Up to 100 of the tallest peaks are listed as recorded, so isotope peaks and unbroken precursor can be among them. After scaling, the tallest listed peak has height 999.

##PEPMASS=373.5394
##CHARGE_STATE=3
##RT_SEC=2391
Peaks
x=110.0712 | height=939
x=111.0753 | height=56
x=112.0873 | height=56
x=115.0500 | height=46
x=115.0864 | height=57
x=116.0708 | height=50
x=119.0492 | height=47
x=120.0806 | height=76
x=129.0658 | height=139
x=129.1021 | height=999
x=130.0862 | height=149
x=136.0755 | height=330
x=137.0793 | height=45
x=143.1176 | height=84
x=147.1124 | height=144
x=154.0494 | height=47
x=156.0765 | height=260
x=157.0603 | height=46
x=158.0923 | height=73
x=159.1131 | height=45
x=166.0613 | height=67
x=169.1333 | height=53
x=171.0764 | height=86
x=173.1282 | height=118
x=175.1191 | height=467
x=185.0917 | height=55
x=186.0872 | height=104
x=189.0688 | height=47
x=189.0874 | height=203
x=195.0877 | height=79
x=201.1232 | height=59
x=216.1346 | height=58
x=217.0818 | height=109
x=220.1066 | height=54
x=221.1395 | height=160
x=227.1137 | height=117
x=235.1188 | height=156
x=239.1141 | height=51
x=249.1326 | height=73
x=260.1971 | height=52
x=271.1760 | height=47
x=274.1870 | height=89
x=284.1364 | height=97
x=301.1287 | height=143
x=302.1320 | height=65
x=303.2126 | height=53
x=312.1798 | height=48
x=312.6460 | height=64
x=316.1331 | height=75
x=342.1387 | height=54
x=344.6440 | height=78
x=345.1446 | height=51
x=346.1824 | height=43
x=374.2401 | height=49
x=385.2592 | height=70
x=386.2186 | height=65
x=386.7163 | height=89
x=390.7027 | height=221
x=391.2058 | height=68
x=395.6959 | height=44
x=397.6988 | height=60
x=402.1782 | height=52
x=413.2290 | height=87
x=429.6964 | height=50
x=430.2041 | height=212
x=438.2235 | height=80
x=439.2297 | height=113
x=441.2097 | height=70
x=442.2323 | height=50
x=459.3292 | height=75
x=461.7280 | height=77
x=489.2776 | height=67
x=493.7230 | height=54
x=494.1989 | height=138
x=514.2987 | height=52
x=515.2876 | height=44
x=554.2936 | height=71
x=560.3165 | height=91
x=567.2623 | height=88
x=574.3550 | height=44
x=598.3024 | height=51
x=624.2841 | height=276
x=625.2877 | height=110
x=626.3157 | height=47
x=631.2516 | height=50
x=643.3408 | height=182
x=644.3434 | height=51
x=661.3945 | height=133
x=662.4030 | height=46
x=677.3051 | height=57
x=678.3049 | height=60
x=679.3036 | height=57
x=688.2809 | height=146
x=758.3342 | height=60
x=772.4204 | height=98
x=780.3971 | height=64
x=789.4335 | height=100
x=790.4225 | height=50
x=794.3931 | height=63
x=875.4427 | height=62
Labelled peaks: y1 +K (147.1124) | y2 +L (260.1971) | y4 +AK (459.3292) | y5 +D (574.3550) | y6 +S (661.3945) | b2 +IS (201.1232) | y1-18 (129.1021) | y1-17 (130.0862) | y7-17 (772.4204) | y7-18^2+ (386.2186) | y7-17^2+ (386.7163) | a2 (173.1282) | y6 isotope (662.4030)
Candidate: ISEQSDAKLK
Match confidence: fairly confident
Modifications: none; Molecular formula: C47H83N13O18; Backbone bonds with an ion: 6 of 9; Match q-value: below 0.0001; Measured neutral mass: 1117.596 Da

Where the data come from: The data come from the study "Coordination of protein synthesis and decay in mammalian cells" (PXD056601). Species of origin: Mus musculus. The protease used was trypsin. Spectra were acquired by HCD fragmentation; the instrument was Orbitrap Exploris 480.